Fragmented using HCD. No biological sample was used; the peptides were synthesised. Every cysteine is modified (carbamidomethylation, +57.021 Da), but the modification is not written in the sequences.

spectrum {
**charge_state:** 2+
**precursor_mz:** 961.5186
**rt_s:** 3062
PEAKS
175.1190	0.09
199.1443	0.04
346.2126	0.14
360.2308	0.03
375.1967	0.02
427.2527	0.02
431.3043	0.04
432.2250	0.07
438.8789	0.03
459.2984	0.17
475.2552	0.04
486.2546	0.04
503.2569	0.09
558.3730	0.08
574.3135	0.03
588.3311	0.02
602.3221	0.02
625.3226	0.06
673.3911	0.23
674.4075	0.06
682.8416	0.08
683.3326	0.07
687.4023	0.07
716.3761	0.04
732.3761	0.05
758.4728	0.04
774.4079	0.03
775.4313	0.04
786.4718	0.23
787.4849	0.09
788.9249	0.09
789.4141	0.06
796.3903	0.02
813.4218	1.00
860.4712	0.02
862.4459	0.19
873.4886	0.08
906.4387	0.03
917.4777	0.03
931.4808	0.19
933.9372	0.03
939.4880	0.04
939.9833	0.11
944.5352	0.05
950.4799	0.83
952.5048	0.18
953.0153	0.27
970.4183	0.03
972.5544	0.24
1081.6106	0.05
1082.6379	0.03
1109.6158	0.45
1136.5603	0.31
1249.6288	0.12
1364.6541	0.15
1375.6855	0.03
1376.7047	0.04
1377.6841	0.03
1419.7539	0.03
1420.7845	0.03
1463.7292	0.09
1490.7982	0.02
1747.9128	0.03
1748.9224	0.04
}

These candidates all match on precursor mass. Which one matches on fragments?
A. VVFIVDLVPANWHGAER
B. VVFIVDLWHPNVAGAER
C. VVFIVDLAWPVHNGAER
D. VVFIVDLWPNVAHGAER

The answer is B. Number of matched b and y ions: 21 for A, 29 for B, 22 for C and 23 for D.

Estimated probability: 0.99
Explained peaks:
813.4218	y8
950.4799	y9
1109.6158	b9
1136.5603	y10
953.0153	p-NH3++
972.5544	b8
786.4718	b7
673.3911	b6
862.4459	y15++
952.5048	p-H2O++
459.2984	b4
1364.6541	y12
346.2126	b3
1249.6288	y11
1463.7292	y13
503.2569	y5
175.1190	y1
788.9249	y14++
558.3730	b5
682.8416	y12++
432.2250	y4
625.3226	y11++
732.3761	y13++
475.2552	FIVD internal
199.1443	b2
431.3043	a4
1748.9224	b16 M+1
716.3761	y7
1747.9128	b16
774.4079	b14++
360.2308	VFI internal
1419.7539	b12
1490.7982	b13
796.3903	y8-NH3
602.3221	y6
375.1967	y3